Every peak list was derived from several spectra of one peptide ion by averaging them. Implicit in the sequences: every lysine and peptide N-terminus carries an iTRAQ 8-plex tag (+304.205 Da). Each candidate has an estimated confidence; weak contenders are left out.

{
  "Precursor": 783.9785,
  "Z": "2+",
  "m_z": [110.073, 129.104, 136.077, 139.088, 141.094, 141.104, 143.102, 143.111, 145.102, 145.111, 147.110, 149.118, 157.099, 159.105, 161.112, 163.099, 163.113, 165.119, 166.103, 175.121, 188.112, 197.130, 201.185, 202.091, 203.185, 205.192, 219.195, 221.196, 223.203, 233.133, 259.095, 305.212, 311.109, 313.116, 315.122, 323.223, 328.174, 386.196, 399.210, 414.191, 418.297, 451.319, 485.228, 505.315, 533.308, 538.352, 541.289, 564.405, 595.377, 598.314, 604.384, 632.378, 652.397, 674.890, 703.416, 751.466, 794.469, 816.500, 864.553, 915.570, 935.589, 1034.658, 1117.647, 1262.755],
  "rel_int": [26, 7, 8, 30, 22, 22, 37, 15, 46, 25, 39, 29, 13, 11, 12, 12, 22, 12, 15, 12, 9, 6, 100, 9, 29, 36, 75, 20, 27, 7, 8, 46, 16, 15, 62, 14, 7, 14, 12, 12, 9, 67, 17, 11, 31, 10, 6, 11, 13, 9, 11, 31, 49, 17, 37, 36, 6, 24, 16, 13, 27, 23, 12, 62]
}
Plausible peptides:
1. PMVAIVGGSK, probability 99%
Molecular formula: C56[13C]14H123N17[15N]2O18S
Cleavages seen: 8 of 9
Species: Escherichia coli
Order taken from the database: P1-M2
Annotation: 451.32 y1 +K, 538.35 y2 +S, 595.38 y3 +G, 652.40 y4 +G, 751.47 y5 +V, 864.55 y6 +I, 935.59 y7 +A, 1034.66 y8 +V, 533.31 b2 +PM, 632.38 b3 +V, 703.42 b4 +A, 816.50 b5 +I, 915.57 b6 +V, 505.32 a2, 604.38 a3, 305.21 intact tag

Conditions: Material from Escherichia coli was analysed. Frag. method: HCD.